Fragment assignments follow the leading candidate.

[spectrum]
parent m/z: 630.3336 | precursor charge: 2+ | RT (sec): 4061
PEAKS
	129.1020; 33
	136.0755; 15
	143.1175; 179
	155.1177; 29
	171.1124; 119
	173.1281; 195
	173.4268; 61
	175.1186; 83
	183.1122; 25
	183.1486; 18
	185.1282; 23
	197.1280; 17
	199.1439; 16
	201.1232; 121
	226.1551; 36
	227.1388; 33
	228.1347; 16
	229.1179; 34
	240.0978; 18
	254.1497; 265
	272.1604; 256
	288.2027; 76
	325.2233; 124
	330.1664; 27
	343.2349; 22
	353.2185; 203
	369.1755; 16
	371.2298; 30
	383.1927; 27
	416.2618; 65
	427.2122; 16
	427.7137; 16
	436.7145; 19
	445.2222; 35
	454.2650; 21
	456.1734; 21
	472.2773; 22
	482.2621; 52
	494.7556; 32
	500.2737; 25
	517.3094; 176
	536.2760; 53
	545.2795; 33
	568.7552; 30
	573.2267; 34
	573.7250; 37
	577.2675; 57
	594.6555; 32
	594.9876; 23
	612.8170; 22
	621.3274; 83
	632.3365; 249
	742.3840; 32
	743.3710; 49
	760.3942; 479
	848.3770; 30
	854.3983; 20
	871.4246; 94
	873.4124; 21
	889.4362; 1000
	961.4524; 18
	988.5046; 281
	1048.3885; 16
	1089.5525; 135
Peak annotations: 889.44 is y7, 760.39 is y6, 988.50 is y8, 254.15 is b3-H2O, 272.16 is b3, 632.34 is y5, 353.22 is b4-H2O, 173.13 is internal TV-CO, 143.12 is a2, 517.31 is y4, 1089.55 is y9, 201.12 is internal TV, 171.11 is b2, 871.42 is y7-H2O, 175.12 is y1, 621.33 is parent-H2O(2+), 288.20 is y2, 416.26 is y3, 536.28 is y9-H2O(2+), 482.26 is b5-H2O, 445.22 is y7(2+), 229.12 is internal VE, 545.28 is y9(2+), 494.76 is y8(2+), 742.38 is y6-H2O, 371.23 is b4, 330.17 is internal TVE, 500.27 is b5, 183.11 is internal TV-H2O, 343.23 is a4, 472.28 is a5
Rank 1: GLTVEQDTQLR (99%)
Elemental formula: C52H90N16O20; Matched intensity: 82%; Cleavages seen: 9 of 10; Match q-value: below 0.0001

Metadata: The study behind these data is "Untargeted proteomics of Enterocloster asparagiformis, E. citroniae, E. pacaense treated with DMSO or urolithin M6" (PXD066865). Experimental condition: material: cell lysate; treatment: vehicle (DMSO); time: 4 h. The proteins underwent trypsin digestion. The spectra were recorded on Orbitrap Fusion.